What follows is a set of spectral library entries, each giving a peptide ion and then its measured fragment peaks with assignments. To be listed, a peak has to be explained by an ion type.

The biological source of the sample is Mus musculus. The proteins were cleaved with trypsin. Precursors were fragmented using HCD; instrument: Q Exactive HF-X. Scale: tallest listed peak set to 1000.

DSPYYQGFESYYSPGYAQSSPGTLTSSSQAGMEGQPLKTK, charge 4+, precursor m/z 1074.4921
300.118/50 b3
318.144/144 PGY internal
339.240/62 PLK internal
376.256/61 y3
389.183/92 PGYA internal
435.188/71 a4
445.172/44 b4-H2O
463.181/144 b4
517.240/181 PGYAQ internal
552.244/133 PYYQ internal
586.392/260 y5
604.271/129 PGYAQS internal
626.241/147 b5
754.299/104 b6
771.473/150 y7
825.410/65 y16^2+
903.450/430 y27^3+
932.461/137 y18^2+
1009.515/1000 y20^2+
1096.549/483 y22^2+
1160.589/311 y23^2+
1196.102/319 y24^2+
1277.620/84 y25^2+
1354.661/478 y27^2+
1461.742/92 y14
1479.700/60 y29^2+
1500.608/85 b12
1501.601/93 b12 iso1
1548.767/129 y15
1587.636/111 b13
1649.813/134 y16
1762.892/49 y17
2018.022/87 y20
ID confidence: firm

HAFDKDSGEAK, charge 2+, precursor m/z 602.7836
84.081/217 Imm-K-NH3
110.072/982 Imm-H
129.103/667 y1-H2O
147.113/442 y1
181.109/397 a2
209.104/1000 b2
218.151/409 y2
471.201/110 b4
491.247/254 y5
534.258/67 y10^2+
593.782/188 precursor-H2O^2+
606.274/88 y6
696.311/77 b6-H2O
714.315/52 b6
716.357/78 y7-H2O
734.369/93 y7
849.394/121 y8
987.419/113 b9
996.465/430 y9
1058.460/38 b10
1067.503/227 y10
ID confidence: firm

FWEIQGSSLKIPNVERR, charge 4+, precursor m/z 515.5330
159.092/496 Imm-W
175.119/333 y1
201.123/141 SL internal
306.160/500 a2
316.129/177 WE internal
334.154/223 b2
385.717/180 y6^2+
463.196/82 b3
506.305/198 y8^2+
606.365/226 y10^2+
678.391/1000 y12^2+
733.909/386 y13-NH3^2+
742.420/590 y13^2+
798.963/202 y14^2+
863.485/97 y15^2+
ID confidence: firm

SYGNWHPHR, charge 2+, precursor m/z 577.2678
87.056/34 Imm-N
110.072/251 Imm-H
175.119/590 y1
223.108/741 a2
251.102/164 b2
409.231/1000 y3
452.220/124 y7^2+
546.290/312 y4
608.248/39 b5
717.312/94 a6
732.369/132 y5
745.304/74 b6
846.417/52 y6
903.432/297 y7
979.422/29 b8
ID confidence: firm